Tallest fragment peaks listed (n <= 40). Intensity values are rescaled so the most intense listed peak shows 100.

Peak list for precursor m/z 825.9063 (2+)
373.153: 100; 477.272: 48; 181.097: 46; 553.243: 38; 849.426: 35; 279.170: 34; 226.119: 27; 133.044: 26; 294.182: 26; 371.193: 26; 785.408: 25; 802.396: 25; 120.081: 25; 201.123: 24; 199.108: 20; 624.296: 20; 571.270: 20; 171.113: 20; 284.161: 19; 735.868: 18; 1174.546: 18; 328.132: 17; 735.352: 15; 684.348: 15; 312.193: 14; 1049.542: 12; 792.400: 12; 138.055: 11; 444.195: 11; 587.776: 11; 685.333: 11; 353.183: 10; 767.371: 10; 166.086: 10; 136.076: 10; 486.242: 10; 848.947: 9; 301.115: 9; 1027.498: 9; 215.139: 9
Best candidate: LSTSLNDAPQM[Oxidation]PTLF [90%]
Modified residues: oxidation on M11; Molecular formula: C72H115N17O25S; Monoisotopic mass: 1649.7971 Da; Error: +0.6 ppm; Protein: DNA, SC012 (AO090012000708, Q2UC76); Location: 130-144; Species: Aspergillus oryzae; Specificity: one end was not made by the enzyme; Order not shown by the fragments: L1-S2, T3-A8, P9-Q10, P12-T13
Peak identities: immonium F at 120.081, y1 at 166.086, b2 at 201.123, y2 at 279.170, b3-H2O at 284.161, PTL-H2O internal at 294.182, NDA internal at 301.115, PTL internal at 312.193, b4-H2O at 371.193, PQM[Oxidation] internal at 373.153, y4 at 477.272, y5 at 624.296, y6-NH3 at 735.352, b8 at 802.396, y7 at 849.426, b10 at 1027.498, b11 at 1174.546

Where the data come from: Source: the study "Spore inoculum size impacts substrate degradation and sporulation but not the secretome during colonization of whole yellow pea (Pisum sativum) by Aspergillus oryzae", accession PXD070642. The study covers Lathyrus oleraceus and Aspergillus oryzae RIB40. Sample conditions: material: aqueous extract of colonized pea; time: 7 days; medium: whole yellow pea (solid-state fermentation). Protease: trypsin. Instrument = Orbitrap Exploris 480.